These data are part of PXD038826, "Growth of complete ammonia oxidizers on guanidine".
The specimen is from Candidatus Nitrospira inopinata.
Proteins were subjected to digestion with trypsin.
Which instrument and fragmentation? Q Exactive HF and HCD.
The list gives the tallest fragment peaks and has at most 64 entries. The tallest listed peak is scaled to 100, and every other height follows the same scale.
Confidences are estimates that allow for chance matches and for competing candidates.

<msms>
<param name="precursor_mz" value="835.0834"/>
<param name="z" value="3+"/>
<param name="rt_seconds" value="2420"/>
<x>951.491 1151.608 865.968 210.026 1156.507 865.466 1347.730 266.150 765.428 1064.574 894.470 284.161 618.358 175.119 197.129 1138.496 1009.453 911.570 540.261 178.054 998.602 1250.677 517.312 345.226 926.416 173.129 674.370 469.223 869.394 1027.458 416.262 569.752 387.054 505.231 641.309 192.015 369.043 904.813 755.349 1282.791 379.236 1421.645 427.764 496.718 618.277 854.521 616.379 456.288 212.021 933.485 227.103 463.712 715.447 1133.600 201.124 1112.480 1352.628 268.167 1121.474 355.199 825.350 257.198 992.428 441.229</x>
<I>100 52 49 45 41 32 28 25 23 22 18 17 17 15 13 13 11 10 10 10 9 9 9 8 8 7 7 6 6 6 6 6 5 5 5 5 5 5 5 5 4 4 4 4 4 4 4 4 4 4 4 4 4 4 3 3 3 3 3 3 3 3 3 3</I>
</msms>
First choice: MTVHATNNGTEPVSIGEFTTAGIR (confidence 99%)
Mods: none; Elemental formula: C106H171N31O37S; Error: +4.4 ppm; Matched intensity: 69%; Order taken from the database: M1-H4, G22-I23
Fragment assignments:
- 173.129: internal TV-CO
- 175.119: y1
- 197.129: internal PV
- 201.124: internal TV
- 227.103: internal EP
- 266.150: internal PVS-H2O
- 284.161: internal PVS
- 345.226: y3
- 416.262: y4
- 441.229: a4
- 463.712: b9^2
- 469.223: b4
- 505.231: b10-H2O^2
- 517.312: y5
- 540.261: b5
- 569.752: b11-H2O^2
- 618.277: b12-H2O^2
- 618.358: y6
- 641.309: b6
- 674.370: y13^2
- 755.349: b7
- 765.428: y7
- 869.394: b8
- 894.470: y8
- 926.416: b9
- 933.485: y9-H2O
- 951.491: y9
- 1009.453: b10-H2O
- 1027.458: b10
- 1064.574: y10
- 1133.600: y11-H2O
- 1138.496: b11-H2O
- 1151.608: y11
- 1156.507: b11
- 1250.677: y12
- 1347.730: y13
- 1352.628: b13
- 1421.645: b14-H2O